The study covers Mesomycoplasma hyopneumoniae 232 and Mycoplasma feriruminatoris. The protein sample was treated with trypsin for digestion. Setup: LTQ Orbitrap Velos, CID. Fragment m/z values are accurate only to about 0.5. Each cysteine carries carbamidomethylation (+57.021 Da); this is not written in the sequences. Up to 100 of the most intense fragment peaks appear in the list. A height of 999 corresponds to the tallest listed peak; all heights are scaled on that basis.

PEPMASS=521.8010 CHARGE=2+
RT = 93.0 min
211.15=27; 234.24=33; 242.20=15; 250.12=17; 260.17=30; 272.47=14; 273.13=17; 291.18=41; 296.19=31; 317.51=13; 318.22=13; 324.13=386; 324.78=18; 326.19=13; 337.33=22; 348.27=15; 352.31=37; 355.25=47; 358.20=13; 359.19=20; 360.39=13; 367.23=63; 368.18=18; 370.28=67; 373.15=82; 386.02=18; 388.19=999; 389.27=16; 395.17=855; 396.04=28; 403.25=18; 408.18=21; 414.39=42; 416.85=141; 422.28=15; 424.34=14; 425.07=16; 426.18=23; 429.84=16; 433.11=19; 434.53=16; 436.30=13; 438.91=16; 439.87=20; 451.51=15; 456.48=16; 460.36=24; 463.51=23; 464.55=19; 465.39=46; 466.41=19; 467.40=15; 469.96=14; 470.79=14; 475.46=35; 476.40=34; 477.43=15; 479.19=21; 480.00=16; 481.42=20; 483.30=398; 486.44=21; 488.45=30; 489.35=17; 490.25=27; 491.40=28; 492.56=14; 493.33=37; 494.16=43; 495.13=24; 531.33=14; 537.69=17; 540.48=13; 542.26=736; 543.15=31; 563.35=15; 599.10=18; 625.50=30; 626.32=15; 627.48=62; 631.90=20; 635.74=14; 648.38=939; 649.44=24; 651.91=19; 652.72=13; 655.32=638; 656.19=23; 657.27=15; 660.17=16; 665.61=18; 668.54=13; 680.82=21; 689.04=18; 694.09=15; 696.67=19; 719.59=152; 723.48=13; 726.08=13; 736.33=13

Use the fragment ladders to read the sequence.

Precursor m/z = 521.8010, charge = 2+, neutral mass = 1041.587 Da.

y ions in order from the C-terminus, measured from water plus a proton (19.018):
y2 234.24: +215.22 = a gap that could be K/Q + S, or N + T
y3 291.18: +56.94 = G
y4 388.19: +97.01 = P
y6 648.38: +260.19 = a gap that could be E + M, or F + L/I, or L/I + M(+15.99), or P + Y
y7 719.59: +71.21 = A
Remaining mass between the last y ion and MH+: 323.00 = a gap that could be C(+57.02) + Y, or H + W

Start at 1.007 (a proton) and follow the b series from the N-terminus:
b2 211.15: +210.14 = a gap that could be L/I + P
b3 324.13: +112.98 = L/I
b4 395.17: +71.04 = A
b5 542.26: +147.09 = F
b6 655.32: +113.06 = L/I

Combined: <210.14>LAFLPG<215.22>. These steps give only the mass of each gap. I and L are not distinguished.

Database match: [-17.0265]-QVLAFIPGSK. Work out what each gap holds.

The gap of 210.14 is [-17.0265]-QV, calculated 210.100.
The gap of 215.22 is SK, calculated 215.127.
The peptide's calculated mass is 1041.586 Da.

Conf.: firm
Annotated peaks:
  388.19 y(4)
  648.38 y(6)
  395.17 b(4)
  542.26 b(5)
  655.32 b(6)
  324.13 b(3)
  719.59 y(7)
  416.85 y(8)^2
  370.28 y(4)-H2O
  367.23 a(4)
  291.18 y(3)
  234.24 y(2)
  296.19 a(3)
  543.15 b(5) isotope
  396.04 b(4) isotope
  211.15 b(2)
  649.44 y(6) isotope
  656.19 b(6) isotope
  389.27 y(4) isotope